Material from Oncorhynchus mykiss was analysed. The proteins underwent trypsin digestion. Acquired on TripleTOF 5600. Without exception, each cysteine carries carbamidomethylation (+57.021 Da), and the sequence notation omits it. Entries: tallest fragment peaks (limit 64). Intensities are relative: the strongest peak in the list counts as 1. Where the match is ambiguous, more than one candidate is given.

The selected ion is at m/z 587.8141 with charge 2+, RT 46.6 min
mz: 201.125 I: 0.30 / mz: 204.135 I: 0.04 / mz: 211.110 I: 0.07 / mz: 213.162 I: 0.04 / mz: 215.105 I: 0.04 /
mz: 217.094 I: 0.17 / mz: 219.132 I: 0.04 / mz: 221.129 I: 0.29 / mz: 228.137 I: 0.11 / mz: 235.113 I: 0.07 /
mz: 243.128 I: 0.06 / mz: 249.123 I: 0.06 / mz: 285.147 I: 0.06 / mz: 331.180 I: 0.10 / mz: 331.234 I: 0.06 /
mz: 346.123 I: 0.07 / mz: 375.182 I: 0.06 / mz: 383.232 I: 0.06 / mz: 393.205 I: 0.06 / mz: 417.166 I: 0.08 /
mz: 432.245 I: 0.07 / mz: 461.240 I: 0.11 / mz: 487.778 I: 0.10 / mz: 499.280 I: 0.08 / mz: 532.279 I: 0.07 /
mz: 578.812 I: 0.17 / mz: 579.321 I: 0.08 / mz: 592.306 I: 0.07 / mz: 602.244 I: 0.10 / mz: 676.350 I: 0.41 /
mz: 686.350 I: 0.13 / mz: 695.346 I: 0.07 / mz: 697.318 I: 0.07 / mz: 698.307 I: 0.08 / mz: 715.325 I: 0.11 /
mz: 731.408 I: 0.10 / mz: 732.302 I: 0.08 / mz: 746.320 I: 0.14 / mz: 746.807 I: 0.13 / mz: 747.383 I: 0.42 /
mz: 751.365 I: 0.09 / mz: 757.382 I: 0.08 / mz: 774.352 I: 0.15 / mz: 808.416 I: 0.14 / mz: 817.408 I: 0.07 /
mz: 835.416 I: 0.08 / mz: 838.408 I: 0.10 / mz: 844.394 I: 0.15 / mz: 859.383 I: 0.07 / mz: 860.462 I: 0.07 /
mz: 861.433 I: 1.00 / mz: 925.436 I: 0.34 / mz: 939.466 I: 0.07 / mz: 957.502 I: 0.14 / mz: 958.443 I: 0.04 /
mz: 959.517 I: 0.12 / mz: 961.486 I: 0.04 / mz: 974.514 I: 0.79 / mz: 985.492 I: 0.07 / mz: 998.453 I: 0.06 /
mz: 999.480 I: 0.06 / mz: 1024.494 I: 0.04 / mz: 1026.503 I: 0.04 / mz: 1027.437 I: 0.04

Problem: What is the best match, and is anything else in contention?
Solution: SLLNASEEAIK
Conf.: 90%

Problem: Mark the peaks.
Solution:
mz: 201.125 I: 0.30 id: b2 / mz: 204.135 I: 0.04 id: ? / mz: 211.110 I: 0.07 id: ? / mz: 213.162 I: 0.04 id: ? / mz: 215.105 I: 0.04 id: ? /
mz: 217.094 I: 0.17 id: ? / mz: 219.132 I: 0.04 id: ? / mz: 221.129 I: 0.29 id: ? / mz: 228.137 I: 0.11 id: ? / mz: 235.113 I: 0.07 id: ? /
mz: 243.128 I: 0.06 id: ? / mz: 249.123 I: 0.06 id: ? / mz: 285.147 I: 0.06 id: ? / mz: 331.180 I: 0.10 id: ? / mz: 331.234 I: 0.06 id: y3 /
mz: 346.123 I: 0.07 id: int SEE / mz: 375.182 I: 0.06 id: ? / mz: 383.232 I: 0.06 id: ? / mz: 393.205 I: 0.06 id: ? / mz: 417.166 I: 0.08 id: ? /
mz: 432.245 I: 0.07 id: ? / mz: 461.240 I: 0.11 id: ? / mz: 487.778 I: 0.10 id: ? / mz: 499.280 I: 0.08 id: b5 / mz: 532.279 I: 0.07 id: ? /
mz: 578.812 I: 0.17 id: precursor-H2O++ / mz: 579.321 I: 0.08 id: ? / mz: 592.306 I: 0.07 id: ? / mz: 602.244 I: 0.10 id: ? / mz: 676.350 I: 0.41 id: y6 /
mz: 686.350 I: 0.13 id: ? / mz: 695.346 I: 0.07 id: ? / mz: 697.318 I: 0.07 id: ? / mz: 698.307 I: 0.08 id: ? / mz: 715.325 I: 0.11 id: ? /
mz: 731.408 I: 0.10 id: ? / mz: 732.302 I: 0.08 id: ? / mz: 746.320 I: 0.14 id: ? / mz: 746.807 I: 0.13 id: ? / mz: 747.383 I: 0.42 id: y7 /
mz: 751.365 I: 0.09 id: ? / mz: 757.382 I: 0.08 id: ? / mz: 774.352 I: 0.15 id: ? / mz: 808.416 I: 0.14 id: ? / mz: 817.408 I: 0.07 id: ? /
mz: 835.416 I: 0.08 id: ? / mz: 838.408 I: 0.10 id: ? / mz: 844.394 I: 0.15 id: b8 / mz: 859.383 I: 0.07 id: ? / mz: 860.462 I: 0.07 id: ? /
mz: 861.433 I: 1.00 id: y8 / mz: 925.436 I: 0.34 id: ? / mz: 939.466 I: 0.07 id: ? / mz: 957.502 I: 0.14 id: y9-NH3 / mz: 958.443 I: 0.04 id: ? /
mz: 959.517 I: 0.12 id: ? / mz: 961.486 I: 0.04 id: ? / mz: 974.514 I: 0.79 id: y9 / mz: 985.492 I: 0.07 id: ? / mz: 998.453 I: 0.06 id: ? /
mz: 999.480 I: 0.06 id: ? / mz: 1024.494 I: 0.04 id: ? / mz: 1026.503 I: 0.04 id: ? / mz: 1027.437 I: 0.04 id: ?

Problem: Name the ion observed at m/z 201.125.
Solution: For m/z 201.125, the assignment is b2: the first 2 residues (SL), charge 1+.